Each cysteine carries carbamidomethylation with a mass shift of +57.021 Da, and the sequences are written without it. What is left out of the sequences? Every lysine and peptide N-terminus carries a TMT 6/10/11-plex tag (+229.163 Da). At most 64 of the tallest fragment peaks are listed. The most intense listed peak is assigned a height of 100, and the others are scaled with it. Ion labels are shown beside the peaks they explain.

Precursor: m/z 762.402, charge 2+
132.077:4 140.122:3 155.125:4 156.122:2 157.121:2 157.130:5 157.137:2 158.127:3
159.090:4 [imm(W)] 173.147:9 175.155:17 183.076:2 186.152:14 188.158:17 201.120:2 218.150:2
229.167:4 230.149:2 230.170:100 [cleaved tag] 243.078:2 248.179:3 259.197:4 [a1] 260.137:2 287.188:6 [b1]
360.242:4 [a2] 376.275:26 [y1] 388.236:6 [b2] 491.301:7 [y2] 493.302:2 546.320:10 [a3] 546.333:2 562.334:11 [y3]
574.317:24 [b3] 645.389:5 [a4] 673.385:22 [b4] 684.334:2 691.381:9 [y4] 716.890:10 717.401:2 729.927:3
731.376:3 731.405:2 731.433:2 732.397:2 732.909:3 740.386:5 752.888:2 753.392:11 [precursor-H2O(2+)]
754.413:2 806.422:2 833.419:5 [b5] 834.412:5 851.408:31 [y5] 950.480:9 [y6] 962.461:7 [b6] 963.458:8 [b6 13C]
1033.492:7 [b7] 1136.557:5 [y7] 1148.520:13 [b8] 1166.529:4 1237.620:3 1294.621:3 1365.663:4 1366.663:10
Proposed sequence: GTWVCEADK (confident, 99%)
Mods: only the fixed ones
Matched intensity: 66%
Bonds covered: 8 of 8
From protein: Uncharacterized protein (HaLaN_26763, A0A6A0A710)
Observed mass: 1522.789 Da

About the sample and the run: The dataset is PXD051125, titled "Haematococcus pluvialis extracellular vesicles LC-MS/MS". Sample details: organism: Haematococcus pluvialis; material: extracellular vesicles from culture medium; treatment: high light (350 µmol/m2/s) and sodium acetate (45 mM) stress; extract: exosome protein extraction kit, tryptic peptides; method: TMT labelling, HPLC fractionation, LC-MS/MS. Proteins were subjected to digestion with trypsin.